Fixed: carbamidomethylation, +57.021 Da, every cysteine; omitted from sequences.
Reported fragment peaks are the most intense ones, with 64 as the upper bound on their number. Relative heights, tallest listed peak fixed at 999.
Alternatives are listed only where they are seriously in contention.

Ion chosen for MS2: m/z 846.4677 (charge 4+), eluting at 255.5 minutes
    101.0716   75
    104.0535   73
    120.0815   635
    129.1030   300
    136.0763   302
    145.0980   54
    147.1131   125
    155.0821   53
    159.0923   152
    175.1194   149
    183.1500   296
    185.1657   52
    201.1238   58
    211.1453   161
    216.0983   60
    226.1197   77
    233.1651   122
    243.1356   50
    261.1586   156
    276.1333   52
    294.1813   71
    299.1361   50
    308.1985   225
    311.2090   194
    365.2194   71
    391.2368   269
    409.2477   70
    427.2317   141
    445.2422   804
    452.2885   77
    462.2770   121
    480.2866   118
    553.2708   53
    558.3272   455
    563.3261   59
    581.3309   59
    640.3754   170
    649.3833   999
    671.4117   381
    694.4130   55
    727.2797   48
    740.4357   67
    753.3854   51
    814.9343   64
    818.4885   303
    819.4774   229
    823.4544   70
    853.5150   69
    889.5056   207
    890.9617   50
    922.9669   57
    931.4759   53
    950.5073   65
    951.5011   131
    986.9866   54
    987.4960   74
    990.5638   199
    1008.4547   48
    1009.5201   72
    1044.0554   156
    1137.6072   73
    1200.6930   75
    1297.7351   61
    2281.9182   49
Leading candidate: AGPILELEQWIDKYTSQLPPLTAFILPSGGK
Probability correct: 99%
Calculated monoisotopic mass: 3381.8224 Da
Mass error: +5.7 ppm
Explained intensity: 76%
From protein: Corrinoid adenosyltransferase MMAB (MMAB, Q96EY8)
Position in protein: 147-177
Observed mass: 3381.842 Da
Stretches of unproven order: A1-P3, I11-S16, P20-L21, P27-S28
Peak assignments:
- 101.07: a2
- 120.08: F immonium
- 129.10: y1-H2O
- 136.08: Y immonium
- 147.11: y1
- 155.08: int GP
- 159.09: W immonium
- 183.15: int PI-CO
- 211.15: int PI
- 216.10: int SQ
- 226.12: b3
- 243.14: int LE
- 261.16: y3
- 299.14: int PSGG
- 308.20: int LPP
- 409.25: int PPLT
- 427.23: y5-H2O
- 445.24: y5
- 452.29: b5
- 480.29: int PPLTA
- 558.33: y6
- 563.33: b6-H2O
- 581.33: b6
- 640.38: y13-H2O(2+)
- 649.38: y13(2+)
- 671.41: y7
- 694.41: b7
- 818.49: y8
- 823.45: b8
- 889.51: y9
- 922.97: b16(2+)
- 951.50: b9
- 986.99: b17(2+)
- 987.50: b17(2+)+i
- 990.56: y10
- 1137.61: b10
- 1200.69: y12
- 1297.74: y13

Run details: The sample derives from Homo sapiens. Conditions of this sample: material: cell line; strain: OVCA433. The proteins were cleaved with trypsin. Tandem mass spectra were obtained by HCD.